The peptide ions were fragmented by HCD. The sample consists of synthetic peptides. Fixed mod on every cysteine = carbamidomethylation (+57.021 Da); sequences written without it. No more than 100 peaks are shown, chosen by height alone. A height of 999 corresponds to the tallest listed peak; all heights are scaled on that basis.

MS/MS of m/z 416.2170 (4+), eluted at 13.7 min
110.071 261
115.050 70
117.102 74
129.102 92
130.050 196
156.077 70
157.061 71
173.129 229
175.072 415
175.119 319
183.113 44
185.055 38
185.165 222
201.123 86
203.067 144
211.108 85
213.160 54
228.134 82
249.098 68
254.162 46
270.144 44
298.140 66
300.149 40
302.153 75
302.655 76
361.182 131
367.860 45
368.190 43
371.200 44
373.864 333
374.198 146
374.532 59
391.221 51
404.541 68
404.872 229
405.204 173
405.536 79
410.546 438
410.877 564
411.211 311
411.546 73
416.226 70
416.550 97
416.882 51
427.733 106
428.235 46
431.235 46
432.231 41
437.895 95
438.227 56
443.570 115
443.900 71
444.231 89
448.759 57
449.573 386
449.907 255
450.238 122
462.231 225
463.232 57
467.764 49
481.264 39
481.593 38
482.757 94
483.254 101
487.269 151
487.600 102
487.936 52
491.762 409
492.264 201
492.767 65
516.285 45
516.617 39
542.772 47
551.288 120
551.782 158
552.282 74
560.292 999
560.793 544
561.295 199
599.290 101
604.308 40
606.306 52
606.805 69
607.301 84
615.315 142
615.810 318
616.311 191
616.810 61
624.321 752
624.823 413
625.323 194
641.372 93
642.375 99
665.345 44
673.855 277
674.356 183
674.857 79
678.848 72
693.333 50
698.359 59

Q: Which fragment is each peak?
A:
- y1 +R, 175.12
- y3 +GE, 361.18
- y4 +T, 462.23
- y5 +H, 599.29
- y5++, 300.15
- y6 +V, 698.36
- y7++ +R, 427.73
- y8++ +Q, 491.76
- y9++ +H, 560.29
- y9+++, 373.86
- y10++ +Q, 624.32
- y11++ +V, 673.86
- y11+++, 449.57
- y12+++ +L, 487.27
- b2 +DS, 203.07
- y8-NH3++, 483.25
- y9-H2O++, 551.29
- y9-NH3++, 551.78
- y10-H2O++, 615.32
- y10-NH3++, 615.81
- y11-NH3++, 665.35
- b2-H2O, 185.06
- b3-H2O, 298.14
- a2, 175.07
- SL-CO internal, 173.13
- SL-H2O internal, 183.11
- LV-CO internal, 185.17
- SL internal, 201.12
- LV internal, 213.16
- VQ internal, 228.13
- imm(H), 110.07
- y9+++ isotope, 374.20
- y9+++ 2nd isotope, 374.53
- y7++ isotope, 428.24
- y11+++ isotope, 449.91
- y11+++ 2nd isotope, 450.24
- y4 isotope, 463.23
- y12+++ isotope, 487.60
- y12+++ 2nd isotope, 487.94
- y8++ isotope, 492.26
- y8++ 2nd isotope, 492.77
- y9-NH3++ isotope, 552.28
- y9++ isotope, 560.79
- y9++ 2nd isotope, 561.30
- y10-NH3++ isotope, 616.31
- y10-NH3++ 2nd isotope, 616.81
- y10++ isotope, 624.82
- y10++ 2nd isotope, 625.32
- y11++ isotope, 674.36
- y11++ 2nd isotope, 674.86

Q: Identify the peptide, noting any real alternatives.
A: DSLVQHQRVHTGER
P(correct): 99%

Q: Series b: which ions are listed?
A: b2.